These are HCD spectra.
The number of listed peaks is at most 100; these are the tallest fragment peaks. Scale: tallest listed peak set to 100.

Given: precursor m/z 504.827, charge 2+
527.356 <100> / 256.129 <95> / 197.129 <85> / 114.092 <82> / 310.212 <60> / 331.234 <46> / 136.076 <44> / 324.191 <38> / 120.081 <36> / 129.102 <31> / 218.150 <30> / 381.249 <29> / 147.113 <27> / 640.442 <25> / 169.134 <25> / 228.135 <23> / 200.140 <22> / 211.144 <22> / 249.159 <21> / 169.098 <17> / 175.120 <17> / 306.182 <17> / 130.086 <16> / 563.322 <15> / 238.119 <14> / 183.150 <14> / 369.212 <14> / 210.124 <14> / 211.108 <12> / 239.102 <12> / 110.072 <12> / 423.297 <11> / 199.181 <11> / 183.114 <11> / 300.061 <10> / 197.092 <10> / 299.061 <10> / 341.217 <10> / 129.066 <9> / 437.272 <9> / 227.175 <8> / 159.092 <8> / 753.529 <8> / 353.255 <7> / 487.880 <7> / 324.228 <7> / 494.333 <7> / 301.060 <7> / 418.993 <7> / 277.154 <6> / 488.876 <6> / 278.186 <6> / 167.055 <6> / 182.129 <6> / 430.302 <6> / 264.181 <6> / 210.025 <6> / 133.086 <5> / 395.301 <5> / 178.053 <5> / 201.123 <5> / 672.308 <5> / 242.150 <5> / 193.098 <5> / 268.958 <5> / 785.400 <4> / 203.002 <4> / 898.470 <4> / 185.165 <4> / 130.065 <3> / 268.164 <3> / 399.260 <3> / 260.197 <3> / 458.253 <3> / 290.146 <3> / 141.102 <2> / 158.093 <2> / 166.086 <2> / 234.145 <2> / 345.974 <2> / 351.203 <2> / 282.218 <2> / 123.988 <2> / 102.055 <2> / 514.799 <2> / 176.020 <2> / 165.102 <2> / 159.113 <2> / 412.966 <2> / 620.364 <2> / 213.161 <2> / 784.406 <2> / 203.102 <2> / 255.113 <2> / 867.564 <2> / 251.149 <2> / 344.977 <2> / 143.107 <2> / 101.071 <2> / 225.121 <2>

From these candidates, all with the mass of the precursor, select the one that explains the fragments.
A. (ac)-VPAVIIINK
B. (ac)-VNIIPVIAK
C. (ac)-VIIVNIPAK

B, that is, (ac)-VNIIPVIAK. How many b and y ions does each candidate match? 2 for A, 11 for B and 3 for C.

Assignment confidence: very high, 99%
Identified fragments:
527.356,y5+
256.129,b2+
114.092,a1+
310.212,int. IPV
331.234,y3+
129.102,y1-H2O+
218.150,y2+
381.249,int. PVIA
147.113,y1+
640.442,y6+
228.135,a2+
200.140,y2-H2O+
130.086,y1-NH3+
238.119,b2-H2O+
369.212,b3+
239.102,b2-NH3+
423.297,int. IIPV
341.217,a3+
753.529,y7+
324.228,int. IIP
430.302,y4+
264.181,y5++
201.123,y2-NH3+
351.203,b3-H2O+
867.564,y8+